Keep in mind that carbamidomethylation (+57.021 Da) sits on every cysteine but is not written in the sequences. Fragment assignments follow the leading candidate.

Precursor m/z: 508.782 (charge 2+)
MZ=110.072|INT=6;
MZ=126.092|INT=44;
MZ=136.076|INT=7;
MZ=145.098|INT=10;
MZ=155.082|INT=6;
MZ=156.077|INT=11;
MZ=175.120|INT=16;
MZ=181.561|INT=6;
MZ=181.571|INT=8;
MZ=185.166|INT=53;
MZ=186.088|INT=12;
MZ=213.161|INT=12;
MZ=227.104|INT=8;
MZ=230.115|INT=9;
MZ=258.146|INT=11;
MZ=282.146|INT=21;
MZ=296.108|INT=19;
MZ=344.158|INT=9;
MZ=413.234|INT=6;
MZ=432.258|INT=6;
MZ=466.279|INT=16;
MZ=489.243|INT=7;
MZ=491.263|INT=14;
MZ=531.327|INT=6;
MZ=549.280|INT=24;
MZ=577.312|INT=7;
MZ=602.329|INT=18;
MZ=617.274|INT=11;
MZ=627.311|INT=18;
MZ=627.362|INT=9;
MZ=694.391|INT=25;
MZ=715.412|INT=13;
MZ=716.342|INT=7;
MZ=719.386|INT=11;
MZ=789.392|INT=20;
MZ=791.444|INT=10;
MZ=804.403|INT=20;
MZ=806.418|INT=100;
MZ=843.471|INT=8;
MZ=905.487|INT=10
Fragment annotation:
* 155.082 = b2
* 175.120 = y1
* 466.279 = y4
* 694.391 = y6
* 791.444 = y7
Proposed peptide: GPAPEVPPPR - 0.90
Molecular formula: C46H73N13O13 | Calculated monoisotopic mass: 1015.5451 Da | Intensity explained: 11% | Bond coverage: 5 of 9 | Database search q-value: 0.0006 | Organism: Saccharomyces cerevisiae | Neutral mass: 1015.549 Da | Order not fixed by the main ion series: G1-P2, E5-V6

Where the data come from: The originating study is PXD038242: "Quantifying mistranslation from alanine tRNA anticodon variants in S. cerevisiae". Sample source (organism): Saccharomyces cerevisiae. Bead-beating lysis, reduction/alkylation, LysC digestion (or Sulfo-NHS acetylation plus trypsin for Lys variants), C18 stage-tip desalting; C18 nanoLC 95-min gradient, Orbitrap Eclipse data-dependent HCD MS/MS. Sample conditions: material: cells; medium: medium lacking leucine and uracil. For digestion, trypsin was used. Mass spectrometer Orbitrap Eclipse, fragmentation HCD.